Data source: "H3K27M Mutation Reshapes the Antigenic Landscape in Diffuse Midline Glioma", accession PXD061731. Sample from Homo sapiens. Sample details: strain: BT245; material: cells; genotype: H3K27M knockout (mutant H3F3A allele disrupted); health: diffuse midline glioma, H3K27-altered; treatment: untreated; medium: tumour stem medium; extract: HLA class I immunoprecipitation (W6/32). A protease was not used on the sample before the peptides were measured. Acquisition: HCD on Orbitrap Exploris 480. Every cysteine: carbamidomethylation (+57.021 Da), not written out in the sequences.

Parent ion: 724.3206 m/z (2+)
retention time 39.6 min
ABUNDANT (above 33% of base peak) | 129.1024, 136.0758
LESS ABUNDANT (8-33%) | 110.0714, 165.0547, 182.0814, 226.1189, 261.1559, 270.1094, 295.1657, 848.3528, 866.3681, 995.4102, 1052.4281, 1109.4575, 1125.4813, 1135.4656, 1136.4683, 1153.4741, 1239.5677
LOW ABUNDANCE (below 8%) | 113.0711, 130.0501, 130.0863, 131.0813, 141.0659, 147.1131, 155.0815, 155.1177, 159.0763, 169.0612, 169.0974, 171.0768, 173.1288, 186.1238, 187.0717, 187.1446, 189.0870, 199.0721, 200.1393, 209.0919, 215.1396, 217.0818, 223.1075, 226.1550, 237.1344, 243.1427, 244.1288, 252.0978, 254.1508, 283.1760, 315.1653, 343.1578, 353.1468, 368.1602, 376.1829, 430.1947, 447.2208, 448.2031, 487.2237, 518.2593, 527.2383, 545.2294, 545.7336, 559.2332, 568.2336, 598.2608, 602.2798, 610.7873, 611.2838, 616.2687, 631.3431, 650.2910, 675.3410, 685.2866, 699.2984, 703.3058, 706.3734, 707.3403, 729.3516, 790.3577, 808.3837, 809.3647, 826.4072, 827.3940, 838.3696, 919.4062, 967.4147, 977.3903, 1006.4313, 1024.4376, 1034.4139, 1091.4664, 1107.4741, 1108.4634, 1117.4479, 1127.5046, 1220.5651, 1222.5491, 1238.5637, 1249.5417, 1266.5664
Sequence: ESENRSYEGTLY (almost certain)
Mods: none; Chemical formula: C61H90N16O25; Explained intensity: 44%; Bond coverage: 8 of 11; Source protein: Myotubularin-related protein 5 (SBF1, O95248); Residues: 1759-1770; Taxon: Homo sapiens
Peak assignments: 136.08 Imm-Y, 182.08 y1, 189.09 a2, 199.07 b2-18, 217.08 b2, 295.17 y2, 487.22 internal SENR, 568.23 b10-18^2, 598.26 b5-18, 616.27 b5, 685.29 b6-18, 703.31 b6, 838.37 a7, 848.35 b7-18, 866.37 b7, 967.41 a8, 977.39 b8-18, 995.41 b8, 1024.44 a9, 1034.41 b9-18, 1052.43 b9, 1125.48 a10, 1135.47 b10-18, 1136.47 b10-18 iso1, 1153.47 b10, 1238.56 a11, 1239.57 a11 iso1, 1249.54 b11-17, 1266.57 b11